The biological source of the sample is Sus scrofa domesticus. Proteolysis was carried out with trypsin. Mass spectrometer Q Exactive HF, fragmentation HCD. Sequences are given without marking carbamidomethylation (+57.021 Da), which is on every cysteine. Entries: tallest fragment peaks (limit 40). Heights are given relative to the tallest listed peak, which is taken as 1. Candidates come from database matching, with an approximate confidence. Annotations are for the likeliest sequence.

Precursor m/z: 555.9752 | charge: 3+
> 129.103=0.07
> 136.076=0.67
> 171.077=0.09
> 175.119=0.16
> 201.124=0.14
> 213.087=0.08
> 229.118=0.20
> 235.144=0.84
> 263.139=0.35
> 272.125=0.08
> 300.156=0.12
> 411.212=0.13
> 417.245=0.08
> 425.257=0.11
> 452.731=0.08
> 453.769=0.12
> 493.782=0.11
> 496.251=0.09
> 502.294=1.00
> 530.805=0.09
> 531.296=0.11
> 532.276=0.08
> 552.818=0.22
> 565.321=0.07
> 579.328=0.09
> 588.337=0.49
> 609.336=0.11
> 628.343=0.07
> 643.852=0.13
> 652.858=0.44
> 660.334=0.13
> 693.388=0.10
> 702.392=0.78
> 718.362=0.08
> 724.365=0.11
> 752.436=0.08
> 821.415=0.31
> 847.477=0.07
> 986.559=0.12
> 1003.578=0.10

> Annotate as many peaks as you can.
y1 at 175.119; y8^2 at 425.257; y9^2 at 453.769; y10 at 1003.578; y10^2 at 502.294; y11^2 at 552.818; y12^2 at 588.337; y13^2 at 652.858; y14^2 at 702.392; b2 at 263.139; y5-NH3 at 565.321; y10-NH3 at 986.559; y10-NH3^2 at 493.782; y12-H2O^2 at 579.328; y13-H2O^2 at 643.852; y14-H2O^2 at 693.388; a2 at 235.144; internal VE-CO at 201.124; internal VE at 229.118; internal VEA at 300.156; Imm-Y at 136.076

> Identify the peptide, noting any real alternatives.
YVVEATPGPGLGPRPR
ID confidence: high
Probable second peptide in the scan: STTPDITGYR, charge 2, m/z 555.78; its peaks: y4 at 496.251; y5 at 609.336; y6 at 724.365; y7 at 821.415